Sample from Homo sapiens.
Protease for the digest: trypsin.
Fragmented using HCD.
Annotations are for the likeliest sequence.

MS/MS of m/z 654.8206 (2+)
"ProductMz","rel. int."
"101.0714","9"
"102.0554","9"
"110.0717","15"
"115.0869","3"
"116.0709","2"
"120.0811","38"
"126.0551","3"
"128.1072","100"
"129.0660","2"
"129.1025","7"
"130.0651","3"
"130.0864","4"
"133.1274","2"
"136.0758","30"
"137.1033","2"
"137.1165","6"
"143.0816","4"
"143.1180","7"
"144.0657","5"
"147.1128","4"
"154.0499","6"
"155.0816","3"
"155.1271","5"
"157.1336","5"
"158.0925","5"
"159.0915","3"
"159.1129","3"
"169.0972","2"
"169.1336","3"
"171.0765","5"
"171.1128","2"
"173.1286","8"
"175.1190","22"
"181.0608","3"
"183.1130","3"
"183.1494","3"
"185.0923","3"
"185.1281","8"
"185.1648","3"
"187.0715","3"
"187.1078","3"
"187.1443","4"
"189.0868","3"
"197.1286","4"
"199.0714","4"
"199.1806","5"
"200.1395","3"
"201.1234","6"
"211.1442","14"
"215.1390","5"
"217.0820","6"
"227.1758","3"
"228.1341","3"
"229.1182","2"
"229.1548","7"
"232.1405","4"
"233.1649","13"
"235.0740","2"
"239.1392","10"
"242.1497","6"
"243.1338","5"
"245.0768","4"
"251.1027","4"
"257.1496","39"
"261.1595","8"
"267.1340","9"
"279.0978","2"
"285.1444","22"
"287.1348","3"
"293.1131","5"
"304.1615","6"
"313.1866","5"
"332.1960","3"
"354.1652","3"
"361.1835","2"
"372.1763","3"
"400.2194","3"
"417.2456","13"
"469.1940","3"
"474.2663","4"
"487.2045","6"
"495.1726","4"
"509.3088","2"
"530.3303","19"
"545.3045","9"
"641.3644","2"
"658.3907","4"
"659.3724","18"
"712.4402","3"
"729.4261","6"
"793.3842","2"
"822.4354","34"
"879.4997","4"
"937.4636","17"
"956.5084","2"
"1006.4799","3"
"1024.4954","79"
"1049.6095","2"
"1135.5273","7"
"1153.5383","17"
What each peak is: [(175.1190, "y1"), (304.1615, "y2"), (417.2456, "y3"), (530.3303, "y4"), (659.3724, "y5"), (822.4354, "y6"), (937.4636, "y7"), (1024.4954, "y8"), (1153.5383, "y9"), (285.1444, "b2"), (372.1763, "b3"), (487.2045, "b4"), (158.0925, "y1-NH3"), (287.1348, "y2-NH3"), (400.2194, "y3-NH3"), (641.3644, "y5-H2O"), (1006.4799, "y8-H2O"), (1135.5273, "y9-H2O"), (267.1340, "b2-H2O"), (354.1652, "b3-H2O"), (469.1940, "b4-H2O"), (128.1072, "a1"), (257.1496, "a2"), (189.0868, "ES-CO internal"), (199.0714, "ES-H2O internal"), (199.1806, "IL-CO internal"), (215.1390, "EI-CO internal"), (217.0820, "ES internal"), (227.1758, "IL internal"), (243.1338, "EI internal"), (251.1027, "DY-CO internal"), (279.0978, "DY internal"), (293.1131, "YE internal"), (495.1726, "ESDY internal"), (102.0554, "E immonium"), (136.0758, "Y immonium")]
Rank 1: [+42.0106]-LESDYEILER - 99%
PTMs: acetylation on the N-terminus | Molecular formula: C57H89N13O22 | Calculated mass: 1307.6245 Da | Precursor error: +1.6 ppm | Backbone bonds with an ion: 9 of 9 | Protein's organism: Homo sapiens | Precursor neutral mass: 1307.627 Da